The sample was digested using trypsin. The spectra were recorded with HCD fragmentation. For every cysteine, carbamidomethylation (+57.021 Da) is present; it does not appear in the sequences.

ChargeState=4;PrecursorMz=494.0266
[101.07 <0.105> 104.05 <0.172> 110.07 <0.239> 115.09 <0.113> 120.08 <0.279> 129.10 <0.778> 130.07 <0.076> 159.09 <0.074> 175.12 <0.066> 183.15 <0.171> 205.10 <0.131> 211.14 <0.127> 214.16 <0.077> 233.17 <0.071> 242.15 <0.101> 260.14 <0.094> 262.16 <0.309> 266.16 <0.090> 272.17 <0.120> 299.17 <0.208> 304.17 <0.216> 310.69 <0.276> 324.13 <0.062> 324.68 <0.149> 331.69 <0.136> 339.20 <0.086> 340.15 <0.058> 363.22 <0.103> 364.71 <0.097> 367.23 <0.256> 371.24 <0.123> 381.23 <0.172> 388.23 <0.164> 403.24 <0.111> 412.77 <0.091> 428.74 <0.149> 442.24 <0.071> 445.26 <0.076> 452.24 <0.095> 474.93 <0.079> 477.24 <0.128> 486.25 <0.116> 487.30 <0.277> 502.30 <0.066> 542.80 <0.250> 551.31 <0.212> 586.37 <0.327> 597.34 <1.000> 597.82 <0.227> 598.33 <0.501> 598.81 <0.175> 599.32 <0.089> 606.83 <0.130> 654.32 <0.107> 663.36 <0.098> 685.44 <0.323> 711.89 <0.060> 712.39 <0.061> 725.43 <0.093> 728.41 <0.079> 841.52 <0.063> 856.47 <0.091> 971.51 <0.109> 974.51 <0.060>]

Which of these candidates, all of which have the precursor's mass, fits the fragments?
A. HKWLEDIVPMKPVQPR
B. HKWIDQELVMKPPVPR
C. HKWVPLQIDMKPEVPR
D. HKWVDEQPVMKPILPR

Answer: C
In terms of matched b and y ions, the counts are 5 for A, 5 for B, 22 for C and 7 for D.

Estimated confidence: 99%
Annotation: 101.07: immonium Q | 104.05: immonium M | 110.07: immonium H | 159.09: immonium W | 175.12: y1 | 183.15: PL-CO internal | 211.14: PL internal | 214.16: LQ-CO internal | 242.15: LQ internal | 260.14: MK internal | 266.16: b2 | 272.17: y2 | 299.17: y5++ | 324.68: b5++ | 339.20: PLQ internal | 363.22: y6++ | 371.24: y3 | 381.23: b6++ | 428.74: y7++ | 445.26: b7++ | 452.24: b3 | 474.93: y12+++ | 477.24: y8-H2O++ | 486.25: y8++ | 542.80: y9++ | 551.31: b4 | 597.34: y5 | 597.82: y10-H2O++ | 606.83: y10++ | 663.36: y11++ | 711.89: y12++ | 712.39: y12++ iso1 | 725.43: y6 | 728.41: b12-H2O++ | 856.47: y7 | 971.51: y8